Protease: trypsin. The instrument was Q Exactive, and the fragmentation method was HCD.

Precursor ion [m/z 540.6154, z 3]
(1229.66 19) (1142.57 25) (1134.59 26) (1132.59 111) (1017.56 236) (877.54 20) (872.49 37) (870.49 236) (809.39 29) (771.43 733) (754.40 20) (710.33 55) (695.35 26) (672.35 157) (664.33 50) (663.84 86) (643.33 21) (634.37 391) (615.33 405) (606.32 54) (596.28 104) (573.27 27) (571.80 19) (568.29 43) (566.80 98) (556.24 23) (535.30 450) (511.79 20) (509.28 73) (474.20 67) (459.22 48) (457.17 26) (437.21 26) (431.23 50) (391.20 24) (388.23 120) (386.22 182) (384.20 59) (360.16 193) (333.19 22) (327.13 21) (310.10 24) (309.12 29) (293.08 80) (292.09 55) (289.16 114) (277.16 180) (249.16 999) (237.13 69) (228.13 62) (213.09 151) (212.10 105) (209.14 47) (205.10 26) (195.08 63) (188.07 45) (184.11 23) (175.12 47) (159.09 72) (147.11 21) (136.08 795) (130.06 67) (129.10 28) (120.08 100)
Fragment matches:
120.08	F immonium
136.08	Y immonium
175.12	y1+
184.11	NP-CO internal
209.14	VH-CO internal
212.10	NP internal
213.09	PD internal
228.13	IN internal
237.13	VH internal
249.16	a2+
277.16	b2+
289.16	y3+
327.13	NPD internal
360.16	PDF internal
384.20	FVH internal
386.22	y7++
388.23	y4+
391.20	b3+
459.22	PDFV internal
474.20	NPDF internal
509.28	y9++
535.30	y5+
566.80	y10++
596.28	PDFVH internal
606.32	y11-H2O++
615.33	y11++
634.37	y6+
672.35	y12++
695.35	PDFVHV internal
754.40	y7-NH3+
771.43	y7+
870.49	y8+
1017.56	y9+
1132.59	y10+
Call: YINPDFVHVFVGGR
Reliability: very strong, 99%
Calculated mass: 1618.8256 Da
Bond coverage: 11 of 13
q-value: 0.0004
Neutral mass: 1618.824 Da